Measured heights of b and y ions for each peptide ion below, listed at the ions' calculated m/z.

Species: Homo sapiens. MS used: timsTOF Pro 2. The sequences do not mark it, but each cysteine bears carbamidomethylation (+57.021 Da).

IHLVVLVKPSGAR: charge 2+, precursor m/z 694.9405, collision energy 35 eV
364.234, int 912 [b3];
463.303, int 926 [b4];
487.262, int 999 [y5];
562.371, int 561 [b5];
615.357, int 766 [y6];
675.455, int 605 [b6];
714.426, int 321 [y7];
774.524, int 598 [b7];
827.510, int 737 [y8];
902.619, int 445 [b8];
926.578, int 620 [y9];
1025.647, int 605 [y10];
1138.731, int 474 [y11]

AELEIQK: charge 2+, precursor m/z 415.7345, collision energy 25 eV
388.255, int 834 [y3];
443.214, int 999 [b4];
517.298, int 824 [y4];
630.382, int 815 [y5];
759.425, int 960 [y6]

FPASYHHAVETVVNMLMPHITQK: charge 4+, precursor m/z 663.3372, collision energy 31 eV
403.198, int 489 [b4];
427.731, int 798 [y7 2+];
549.794, int 625 [y9 2+];
620.791, int 978 [b11 2+];
703.320, int 697 [b6];
719.859, int 554 [b13 2+];
723.415, int 481 [y6];
776.881, int 639 [b14 2+];
842.401, int 999 [b15 2+];
854.455, int 639 [y7];
967.539, int 460 [y8];
1203.606, int 726 [y21 2+]

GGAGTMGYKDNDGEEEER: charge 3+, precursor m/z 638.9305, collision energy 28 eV
243.109, int 869 [b4];
344.156, int 527 [b5];
432.173, int 787 [y7 2+];
433.204, int 759 [y3];
475.197, int 500 [b6];
526.727, int 938 [b11 2+];
562.247, int 581 [y4];
584.240, int 780 [b12 2+];
610.755, int 999 [y10 2+];
677.272, int 630 [b14 2+];
691.289, int 452 [y5];
692.287, int 506 [y11 2+];
720.797, int 848 [y12 2+];
748.311, int 568 [y6];
786.318, int 753 [y13 2+];
836.841, int 650 [y14 2+];
863.338, int 678 [y7];
865.352, int 897 [y15 2+];
900.871, int 595 [y16 2+];
977.381, int 205 [y8];
1052.447, int 246 [b11];
1092.408, int 315 [y9]

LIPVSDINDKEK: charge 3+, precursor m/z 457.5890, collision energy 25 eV
474.735, int 863 [y8 2+];
519.277, int 333 [y4];
572.796, int 999 [y10 2+];
633.320, int 530 [y5];
746.404, int 623 [y6];
948.463, int 481 [y8];
1047.532, int 333 [y9]

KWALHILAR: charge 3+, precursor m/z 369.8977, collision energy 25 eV
246.156, int 370 [y2];
359.240, int 999 [y3];
361.737, int 512 [y6 2+];
472.324, int 533 [y4];
490.295, int 684 [y8 2+];
609.383, int 527 [y5];
636.362, int 401 [b5];
722.467, int 390 [y6];
793.504, int 477 [y7]

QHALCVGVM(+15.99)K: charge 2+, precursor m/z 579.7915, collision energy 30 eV
450.238, int 999 [y4];
549.307, int 566 [y5];
610.277, int 699 [b5];
709.337, int 325 [y6];
709.345, int 674 [b6];
766.366, int 475 [b7];
893.458, int 658 [y8];
1012.470, int 733 [b9];
1030.517, int 549 [y9]

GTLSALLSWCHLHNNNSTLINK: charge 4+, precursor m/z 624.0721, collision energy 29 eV
487.324, int 720 [y4];
782.886, int 999 [y13 2+];
903.489, int 668 [y8];
919.442, int 654 [y15 2+];
975.984, int 771 [y16 2+];
1017.532, int 455 [y9];
1032.526, int 521 [y17 2+]

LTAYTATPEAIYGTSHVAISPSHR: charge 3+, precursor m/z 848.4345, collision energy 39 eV
449.239, int 325 [b4];
550.287, int 494 [b5];
583.295, int 470 [y5];
621.324, int 569 [b6];
722.372, int 447 [b7];
762.900, int 511 [y14 2+];
767.416, int 122 [y7];
911.466, int 999 [y17 2+];
961.990, int 598 [y18 2+];
997.508, int 441 [y19 2+];
1048.032, int 633 [y20 2+];
1090.575, int 325 [y10];
1129.564, int 58 [y21 2+];
1165.082, int 256 [y22 2+];
1215.606, int 226 [y23 2+]

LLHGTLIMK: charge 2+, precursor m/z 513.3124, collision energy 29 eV
278.153, int 923 [y2];
364.234, int 890 [b3];
391.237, int 571 [y3];
522.303, int 999 [b5];
605.369, int 512 [y5];
635.388, int 462 [b6];
662.391, int 831 [y6];
748.472, int 739 [b7];
799.449, int 588 [y7];
879.512, int 462 [b8];
912.534, int 445 [y8]